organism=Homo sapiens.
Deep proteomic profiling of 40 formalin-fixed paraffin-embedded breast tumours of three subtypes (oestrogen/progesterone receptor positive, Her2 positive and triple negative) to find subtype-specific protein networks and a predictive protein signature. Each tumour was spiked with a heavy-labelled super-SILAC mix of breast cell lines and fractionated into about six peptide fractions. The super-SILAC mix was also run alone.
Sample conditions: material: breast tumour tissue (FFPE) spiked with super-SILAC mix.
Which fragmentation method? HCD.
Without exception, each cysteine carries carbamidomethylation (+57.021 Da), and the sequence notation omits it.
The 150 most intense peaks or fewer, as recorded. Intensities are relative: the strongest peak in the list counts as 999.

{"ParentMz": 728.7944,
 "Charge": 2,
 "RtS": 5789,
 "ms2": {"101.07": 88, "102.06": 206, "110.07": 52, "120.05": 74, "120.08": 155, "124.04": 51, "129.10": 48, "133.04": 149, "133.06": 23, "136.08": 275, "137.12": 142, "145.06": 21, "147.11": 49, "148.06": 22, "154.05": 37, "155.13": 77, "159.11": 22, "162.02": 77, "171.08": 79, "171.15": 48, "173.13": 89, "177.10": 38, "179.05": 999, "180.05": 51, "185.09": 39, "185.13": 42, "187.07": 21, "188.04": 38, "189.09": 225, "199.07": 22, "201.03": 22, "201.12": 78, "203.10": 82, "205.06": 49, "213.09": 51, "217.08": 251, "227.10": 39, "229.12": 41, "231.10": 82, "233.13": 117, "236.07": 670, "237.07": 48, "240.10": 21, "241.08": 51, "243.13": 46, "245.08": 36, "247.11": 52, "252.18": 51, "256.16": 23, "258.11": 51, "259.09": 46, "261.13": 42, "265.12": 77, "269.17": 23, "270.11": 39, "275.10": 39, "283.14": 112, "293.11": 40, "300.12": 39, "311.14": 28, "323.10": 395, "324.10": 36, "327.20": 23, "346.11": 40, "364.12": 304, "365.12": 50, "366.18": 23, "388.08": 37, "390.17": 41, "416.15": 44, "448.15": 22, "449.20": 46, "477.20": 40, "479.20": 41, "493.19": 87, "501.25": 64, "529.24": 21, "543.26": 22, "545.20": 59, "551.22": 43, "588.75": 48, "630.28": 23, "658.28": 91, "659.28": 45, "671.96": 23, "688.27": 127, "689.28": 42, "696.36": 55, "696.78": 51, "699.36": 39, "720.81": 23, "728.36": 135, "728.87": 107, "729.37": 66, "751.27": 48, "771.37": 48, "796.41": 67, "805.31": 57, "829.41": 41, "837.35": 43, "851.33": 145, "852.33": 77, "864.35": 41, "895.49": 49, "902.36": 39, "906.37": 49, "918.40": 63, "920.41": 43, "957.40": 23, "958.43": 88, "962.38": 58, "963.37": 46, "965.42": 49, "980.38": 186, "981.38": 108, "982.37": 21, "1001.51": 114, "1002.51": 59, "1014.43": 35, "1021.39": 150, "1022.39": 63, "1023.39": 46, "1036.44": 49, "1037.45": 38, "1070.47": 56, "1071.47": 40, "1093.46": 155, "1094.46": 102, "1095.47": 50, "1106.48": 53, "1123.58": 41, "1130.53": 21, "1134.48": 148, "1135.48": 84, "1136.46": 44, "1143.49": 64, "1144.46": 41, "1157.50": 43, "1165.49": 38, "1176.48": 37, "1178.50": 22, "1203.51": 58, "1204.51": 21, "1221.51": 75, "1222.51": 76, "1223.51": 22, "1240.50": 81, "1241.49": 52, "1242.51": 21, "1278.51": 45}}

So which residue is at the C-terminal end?
Cysteine (C)

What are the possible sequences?
1. SEM[+15.9949]IEYHDISGC, firm, 99%

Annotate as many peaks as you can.
102.06 → Imm-E
110.07 → Imm-H
133.04 → Imm-C(cam)
136.08 → Imm-Y
145.06 → internal-SG
173.13 → internal-IS-CO
179.05 → y1
180.05 → y1 isotope
189.09 → a2
199.07 → b2-H2O
201.12 → internal-IS
217.08 → b2
229.12 → internal-DI
233.13 → internal-M[+15.9949]I-CO
236.07 → y2
237.07 → y2 isotope
243.13 → internal-IE
261.13 → internal-M[+15.9949]I
265.12 → internal-EY-CO
275.10 → internal-EY-H2O
293.11 → internal-EY
300.12 → b3-CH4SO
323.10 → y3
324.10 → y3 isotope
346.11 → b3-H2O
364.12 → b3
366.18 → internal-HDI
390.17 → internal-EM[+15.9949]I
416.15 → internal-YHD
449.20 → a4
477.20 → b4
529.24 → internal-YHDI
543.26 → internal-IEYH
545.20 → internal-EYHD
551.22 → y5
688.27 → y6
851.33 → y7
852.33 → y7 isotope
906.37 → b7
962.38 → y8-H2O
963.37 → y8-H2O isotope
980.38 → y8
981.38 → y8 isotope
982.37 → y8 2nd isotope
1021.39 → b8
1022.39 → b8 isotope
1023.39 → b8 2nd isotope
1093.46 → y9
1094.46 → y9 isotope
1095.47 → y9 2nd isotope
1106.48 → a9
1134.48 → b9
1203.51 → b10-H2O
1204.51 → b10-H2O isotope
1221.51 → b10
1222.51 → b10 isotope
1223.51 → b10 2nd isotope
1240.50 → y10

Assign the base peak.
The ion observed at m/z 179.05 is y1. It represents the last residue (C), charge 1+.

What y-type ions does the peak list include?
y1, y2, y3, y5, y6, y7, y8, y9 and y10.